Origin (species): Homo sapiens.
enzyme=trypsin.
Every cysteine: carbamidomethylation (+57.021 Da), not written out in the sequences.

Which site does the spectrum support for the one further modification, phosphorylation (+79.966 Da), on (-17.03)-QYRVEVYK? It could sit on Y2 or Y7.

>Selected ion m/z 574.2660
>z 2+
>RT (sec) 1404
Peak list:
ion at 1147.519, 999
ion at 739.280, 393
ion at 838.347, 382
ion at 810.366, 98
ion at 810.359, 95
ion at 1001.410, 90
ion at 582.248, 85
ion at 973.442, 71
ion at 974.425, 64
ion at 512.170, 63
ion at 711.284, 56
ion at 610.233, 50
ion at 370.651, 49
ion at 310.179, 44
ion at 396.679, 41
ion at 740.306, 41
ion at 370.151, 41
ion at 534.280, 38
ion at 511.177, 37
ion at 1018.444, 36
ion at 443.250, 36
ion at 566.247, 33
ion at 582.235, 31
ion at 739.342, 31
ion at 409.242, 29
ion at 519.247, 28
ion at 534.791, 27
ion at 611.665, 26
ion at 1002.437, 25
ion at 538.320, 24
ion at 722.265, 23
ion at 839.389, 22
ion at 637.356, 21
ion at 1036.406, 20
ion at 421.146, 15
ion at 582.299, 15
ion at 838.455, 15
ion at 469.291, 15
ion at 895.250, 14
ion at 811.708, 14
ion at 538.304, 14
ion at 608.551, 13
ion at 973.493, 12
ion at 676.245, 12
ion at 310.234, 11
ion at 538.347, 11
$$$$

The answer is Y2, corresponding to (-17.03)-QY(+79.97)RVEVYK. b4 at 610.233, b5 at 739.280 and b6 at 838.347 can be matched with the modification on Y2, but not with it on Y7.

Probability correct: 95%
Peak assignments: 310.179 [y2] | 370.151 [b5^2+] | 409.242 [y3] | 511.177 [b3] | 610.233 [b4] | 637.356 [y5] | 711.284 [a5] | 722.265 [b5-17] | 739.280 [b5] | 810.359 [a6] | 838.347 [b6] | 1001.410 [b7] | 1147.519 [p]